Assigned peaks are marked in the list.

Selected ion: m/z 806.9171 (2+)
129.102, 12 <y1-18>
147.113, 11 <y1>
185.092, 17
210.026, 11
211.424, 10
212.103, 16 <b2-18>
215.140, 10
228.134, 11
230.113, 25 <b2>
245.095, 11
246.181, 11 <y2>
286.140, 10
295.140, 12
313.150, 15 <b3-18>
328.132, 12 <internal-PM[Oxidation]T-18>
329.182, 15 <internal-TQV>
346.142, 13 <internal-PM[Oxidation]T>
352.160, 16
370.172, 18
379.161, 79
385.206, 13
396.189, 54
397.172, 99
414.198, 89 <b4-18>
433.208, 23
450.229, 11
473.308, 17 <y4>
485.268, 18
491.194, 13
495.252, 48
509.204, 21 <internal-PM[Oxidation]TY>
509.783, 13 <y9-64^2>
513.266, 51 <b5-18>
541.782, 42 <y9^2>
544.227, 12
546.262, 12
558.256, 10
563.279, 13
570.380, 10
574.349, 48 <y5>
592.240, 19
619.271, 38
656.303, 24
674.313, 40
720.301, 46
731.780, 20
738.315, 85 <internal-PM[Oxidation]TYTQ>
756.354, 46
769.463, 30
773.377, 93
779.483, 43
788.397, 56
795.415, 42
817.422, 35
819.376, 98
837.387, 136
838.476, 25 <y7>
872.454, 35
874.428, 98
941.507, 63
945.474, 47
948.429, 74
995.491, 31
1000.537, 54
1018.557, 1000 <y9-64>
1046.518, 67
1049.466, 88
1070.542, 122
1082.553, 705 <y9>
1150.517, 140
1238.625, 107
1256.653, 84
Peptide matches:
#1 QTTTVPM[Oxidation]TYTQVVK, probability 99%
Error: +1.1 ppm | Share of listed intensity explained: 49% | Bonds covered: 7 of 13 | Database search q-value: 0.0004 | Observed mass: 1611.820 Da

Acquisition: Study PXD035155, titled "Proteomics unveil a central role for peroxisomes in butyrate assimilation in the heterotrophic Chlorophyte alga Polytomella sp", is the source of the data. Sample origin: Polytomella sp. SAG 198.80. The study asks which metabolic pathways let the non-photosynthetic green alga Polytomella sp. assimilate butyrate, a volatile fatty acid found in dark fermentation effluents. Cells were grown on acetate or butyrate at 1 gC/L, sampled in exponential phase and compared by label-free quantitative proteomics, with three biological replicates per carbon source. The sample: strain: SAG 198.80; material: cells; medium: HBP medium with butyrate (1 gC/L); time: exponential growth phase. Proteolytic enzyme: trypsin. Instrument for these spectra: Q Exactive HF.